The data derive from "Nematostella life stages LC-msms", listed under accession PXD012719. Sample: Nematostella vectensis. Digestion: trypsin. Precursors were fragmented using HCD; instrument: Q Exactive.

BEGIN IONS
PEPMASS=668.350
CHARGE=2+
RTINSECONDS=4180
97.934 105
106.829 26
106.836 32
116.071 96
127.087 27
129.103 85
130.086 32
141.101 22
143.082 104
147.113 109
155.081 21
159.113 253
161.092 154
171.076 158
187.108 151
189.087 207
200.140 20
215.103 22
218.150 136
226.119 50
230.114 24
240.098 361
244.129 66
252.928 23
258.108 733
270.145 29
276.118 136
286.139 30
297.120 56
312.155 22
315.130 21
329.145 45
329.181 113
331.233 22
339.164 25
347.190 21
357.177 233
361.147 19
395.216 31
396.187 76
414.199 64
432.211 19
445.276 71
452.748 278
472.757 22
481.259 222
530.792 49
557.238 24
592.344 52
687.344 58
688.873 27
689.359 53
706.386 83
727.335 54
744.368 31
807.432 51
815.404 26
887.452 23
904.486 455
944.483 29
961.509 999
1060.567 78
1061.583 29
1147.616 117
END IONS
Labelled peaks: {"127.09": "int(GP-CO)", "129.10": "y1-H2O", "130.09": "y1-NH3", "147.11": "y1", "155.08": "int(GP)", "159.11": "int(SV-CO)", "161.09": "a2", "171.08": "b2-H2O", "187.11": "int(SV)", "189.09": "b2", "200.14": "y2-H2O", "218.15": "y2", "226.12": "int(SVG-H2O)", "244.13": "int(SVG)", "258.11": "b3-H2O", "276.12": "b3", "331.23": "y3", "357.18": "b4-H2O", "395.22": "y7-H2O^2", "414.20": "b5-H2O", "432.21": "b5", "445.28": "y4", "452.75": "y8^2", "481.26": "y9^2", "530.79": "y10^2", "592.34": "y5", "687.34": "int(PTNFNI)", "689.36": "y6-NH3", "706.39": "y6", "727.34": "b8-NH3", "807.43": "y7", "887.45": "y8-NH3", "904.49": "y8", "944.48": "y9-NH3", "961.51": "y9", "1060.57": "y10", "1147.62": "y11"}
Best hit: STSVGPTNFNIAK
Match confidence: secure
Modified residues: none
Molecular formula: C58H94N16O20
Cleavages seen: 11 of 12
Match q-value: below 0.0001
Residues whose order the peaks leave open: S1-T2